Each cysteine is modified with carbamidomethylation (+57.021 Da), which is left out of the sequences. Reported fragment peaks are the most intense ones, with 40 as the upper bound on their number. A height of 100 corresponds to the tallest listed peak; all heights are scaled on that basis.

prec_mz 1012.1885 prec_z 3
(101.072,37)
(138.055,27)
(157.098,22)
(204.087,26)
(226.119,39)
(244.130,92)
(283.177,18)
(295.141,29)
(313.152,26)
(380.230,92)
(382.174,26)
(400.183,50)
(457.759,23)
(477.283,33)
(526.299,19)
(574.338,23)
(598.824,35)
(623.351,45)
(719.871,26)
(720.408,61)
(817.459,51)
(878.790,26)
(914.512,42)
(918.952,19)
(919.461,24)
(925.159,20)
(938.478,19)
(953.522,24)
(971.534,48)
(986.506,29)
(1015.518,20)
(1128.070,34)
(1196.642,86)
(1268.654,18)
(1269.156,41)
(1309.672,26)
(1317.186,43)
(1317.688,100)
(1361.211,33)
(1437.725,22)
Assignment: SARSPPGKPQGPPPQGGNQPQGPPPPPGKPQ [0.90]
Monoisotopic mass: 3033.5533 Da | Mass error: -3.2 ppm | Intensity explained: 68% | Backbone bonds with an ion: 12 of 30 | From protein: Basic salivary proline-rich protein 2 (PRB2, P02812) | Position in protein: 234-264 | Taxon: Homo sapiens | Measured neutral mass: 3033.544 Da
Peaks accounted for:
(101.072,37) (imm Q)
(138.055,27) (n/a)
(157.098,22) (n/a)
(204.087,26) (n/a)
(226.119,39) (y2-H2O)
(244.130,92) (y2)
(283.177,18) (int(PGK))
(295.141,29) (n/a)
(313.152,26) (n/a)
(380.230,92) (int(PPGK))
(382.174,26) (n/a)
(400.183,50) (n/a)
(457.759,23) (y9^2+)
(477.283,33) (int(PPGKP))
(526.299,19) (y5)
(574.338,23) (int(PPPPGK))
(598.824,35) (y12^2+)
(623.351,45) (y6)
(719.871,26) (y14^2+)
(720.408,61) (y7)
(817.459,51) (y8)
(878.790,26) (n/a)
(914.512,42) (y9)
(918.952,19) (n/a)
(919.461,24) (n/a)
(925.159,20) (n/a)
(938.478,19) (n/a)
(953.522,24) (n/a)
(971.534,48) (y10)
(986.506,29) (y20^2+)
(1015.518,20) (n/a)
(1128.070,34) (n/a)
(1196.642,86) (y12)
(1268.654,18) (y26^2+)
(1269.156,41) (y26^2+ iso1)
(1309.672,26) (n/a)
(1317.186,43) (y27^2+)
(1317.688,100) (y27^2+ iso1)
(1361.211,33) (n/a)
(1437.725,22) (n/a)

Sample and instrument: Source organism: Homo sapiens. Conditions of this sample: material: stimulated saliva; extract: LysC and trypsin digest; method: nano-LC C18 reversed phase, Q Exactive HF, top12 DDA HCD. Acquired with HCD fragmentation.